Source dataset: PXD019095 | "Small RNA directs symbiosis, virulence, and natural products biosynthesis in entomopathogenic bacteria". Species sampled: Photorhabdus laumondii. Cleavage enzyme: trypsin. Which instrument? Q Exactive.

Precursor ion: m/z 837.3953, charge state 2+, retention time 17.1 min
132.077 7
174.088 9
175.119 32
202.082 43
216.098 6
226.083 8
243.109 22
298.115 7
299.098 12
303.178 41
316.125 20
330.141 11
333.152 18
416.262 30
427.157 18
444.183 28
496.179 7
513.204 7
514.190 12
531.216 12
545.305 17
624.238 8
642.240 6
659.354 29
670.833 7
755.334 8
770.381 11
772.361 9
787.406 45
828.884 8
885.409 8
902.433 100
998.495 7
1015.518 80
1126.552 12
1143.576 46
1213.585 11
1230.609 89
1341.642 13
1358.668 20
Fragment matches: 175.12 is y1, 303.18 is y2, 416.26 is y3, 545.31 is y4, 659.35 is y5, 787.41 is y6, 902.43 is y7, 1015.52 is y8, 1143.58 is y9, 1230.61 is y10, 1358.67 is y11, 202.08 is b2, 316.13 is b3, 444.18 is b4, 531.22 is b5, 772.36 is b7, 770.38 is y6-NH3, 885.41 is y7-NH3, 998.50 is y8-NH3, 1126.55 is y9-NH3, 1213.59 is y10-NH3, 1341.64 is y11-NH3, 670.83 is y11-H2O++, 298.12 is b3-H2O, 299.10 is b3-NH3, 427.16 is b4-NH3, 513.20 is b5-H2O, 514.19 is b5-NH3, 755.33 is b7-NH3, 174.09 is a2, 828.88 is precursor-NH3++, 216.10 is int(QS), 243.11 is int(NQ), 330.14 is int(SNQ)
Suggested sequence: NSNQSQLDQNEIQR
Confidence in the match: near certain, 99%
Precursor mass error: -0.3 ppm
Matched intensity: 94%
Cleavages seen: 12 of 13
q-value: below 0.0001
Species: Photorhabdus laumondii
Measured neutral mass: 1672.776 Da
Order not fixed by the main ion series: N1-S2